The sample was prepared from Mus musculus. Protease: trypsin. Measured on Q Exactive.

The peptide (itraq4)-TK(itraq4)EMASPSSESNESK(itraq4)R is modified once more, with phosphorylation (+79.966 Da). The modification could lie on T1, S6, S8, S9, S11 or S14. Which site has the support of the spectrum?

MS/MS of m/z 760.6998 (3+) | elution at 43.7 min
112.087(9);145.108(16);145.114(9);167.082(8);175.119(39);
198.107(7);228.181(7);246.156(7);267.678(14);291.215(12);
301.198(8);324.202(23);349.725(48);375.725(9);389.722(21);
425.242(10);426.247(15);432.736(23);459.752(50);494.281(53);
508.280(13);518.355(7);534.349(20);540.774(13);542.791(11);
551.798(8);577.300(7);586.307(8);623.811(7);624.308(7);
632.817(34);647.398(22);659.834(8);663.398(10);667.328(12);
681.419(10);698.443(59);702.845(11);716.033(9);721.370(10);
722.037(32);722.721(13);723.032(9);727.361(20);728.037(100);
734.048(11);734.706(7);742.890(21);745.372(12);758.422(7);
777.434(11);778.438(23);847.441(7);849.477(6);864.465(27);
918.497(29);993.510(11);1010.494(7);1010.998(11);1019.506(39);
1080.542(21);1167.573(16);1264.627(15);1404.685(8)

What is seen for y10++ at 632.817, y9 at 1167.573 and y10 at 1264.627 fits S6 and does not fit S8. It is S6, and not S9, that fits y10++ at 632.817, y8 at 1080.542 and y9 at 1167.573. Ion evidence (b3++ at 324.202, b3 at 647.398 and b4 at 778.438) fits S6, not T1. The modification sits at S6, so the peptide is (itraq4)-TK(itraq4)EMAS(ph)PSSESNESK(itraq4)R.

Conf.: 0.99
Annotation: prec-H3PO4+++ = 728.037 | b6-H3PO4++ = 459.752 | y1 = 175.119 | y10++ = 632.817 | b6-H3PO4 = 918.497 | y6 = 864.465 | y6++ = 432.736 | b4 = 778.438 | b3++ = 324.202 | b3 = 647.398 | b4++ = 389.722 | y8 = 1080.542 | y3 = 534.349 | y9 = 1167.573 | cleaved tag = 145.108 | y10 = 1264.627 | y3++ = 267.678 | y8++ = 540.774 | b7-H3PO4++ = 508.280 | y11-H3PO4++ = 667.328 | y7 = 993.510 | y5 = 777.434 | y12-H3PO4++ = 702.845 | y4 = 663.398 | b5++ = 425.242 | immonium R-NH3 = 112.087 | y12-H3PO4 = 1404.685 | b10-H3PO4++ = 659.834 | b8-H3PO4++ = 551.798 | y10-NH3++ = 624.308 | b1 = 246.156 | b2 = 518.355 | y6-NH3 = 847.441 | y10-H2O++ = 623.811 | b5 = 849.477